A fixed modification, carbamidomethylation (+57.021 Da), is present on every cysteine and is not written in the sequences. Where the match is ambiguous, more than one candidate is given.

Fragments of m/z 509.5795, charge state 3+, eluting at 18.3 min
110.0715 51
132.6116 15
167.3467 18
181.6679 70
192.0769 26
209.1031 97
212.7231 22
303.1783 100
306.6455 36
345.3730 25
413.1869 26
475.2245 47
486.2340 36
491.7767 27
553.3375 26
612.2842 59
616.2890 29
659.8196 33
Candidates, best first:
* AHAQADLAHHGDQR (0.90)
PTMs: none
Formula: C62H95N25O21
Precursor mass error: +2.1 ppm
Matched intensity: 57%
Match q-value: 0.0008
Measured neutral mass: 1525.717 Da
What each peak is: {"y2": 303.1783, "b2": 209.1031, "y5": 612.2842, "imm(H)": 110.0715, "y4": 475.2245, "y5^2": 306.6455, "y12^2": 659.8196}

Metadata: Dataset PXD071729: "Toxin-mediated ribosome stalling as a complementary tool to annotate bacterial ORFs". This one is from Mycobacterium tuberculosis H37Rv. Cleavage enzyme: trypsin. Analysis was carried out on Orbitrap Eclipse.